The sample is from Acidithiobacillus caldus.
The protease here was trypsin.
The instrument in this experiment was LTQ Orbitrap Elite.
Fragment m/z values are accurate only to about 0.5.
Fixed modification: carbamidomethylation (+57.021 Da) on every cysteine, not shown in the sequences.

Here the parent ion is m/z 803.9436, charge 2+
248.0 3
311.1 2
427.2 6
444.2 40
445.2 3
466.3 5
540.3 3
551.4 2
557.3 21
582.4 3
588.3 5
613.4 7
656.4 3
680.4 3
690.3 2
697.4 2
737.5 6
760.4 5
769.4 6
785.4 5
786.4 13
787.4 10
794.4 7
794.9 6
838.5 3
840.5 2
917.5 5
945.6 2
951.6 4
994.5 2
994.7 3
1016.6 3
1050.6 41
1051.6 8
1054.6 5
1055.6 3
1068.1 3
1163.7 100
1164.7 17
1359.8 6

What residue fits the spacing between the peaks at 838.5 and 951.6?
The separation is 113.1, consistent with leucine or isoleucine (L/I) at residue mass 113.1.

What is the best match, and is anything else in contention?
VDELRPQLVLPVND
How sure: 0.99
Other candidates: none close

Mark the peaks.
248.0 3 y2
311.1 2 unknown
427.2 6 y4-NH3
444.2 40 y4
445.2 3 y4 13C
466.3 5 unknown
540.3 3 y5-NH3
551.4 2 unknown
557.3 21 y5
582.4 3 b10++
588.3 5 unknown
613.4 7 b5
656.4 3 y6
680.4 3 b12++
690.3 2 unknown
697.4 2 unknown
737.5 6 b13++
760.4 5 unknown
769.4 6 y7
785.4 5 unknown
786.4 13 unknown
787.4 10 unknown
794.4 7 unknown
794.9 6 unknown
838.5 3 b7
840.5 2 unknown
917.5 5 unknown
945.6 2 unknown
951.6 4 b8
994.5 2 unknown
994.7 3 y9
1016.6 3 unknown
1050.6 41 b9
1051.6 8 b9 13C
1054.6 5 unknown
1055.6 3 unknown
1068.1 3 unknown
1163.7 100 b10
1164.7 17 b10 13C
1359.8 6 b12

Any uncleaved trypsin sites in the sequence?
Missed sites: 0.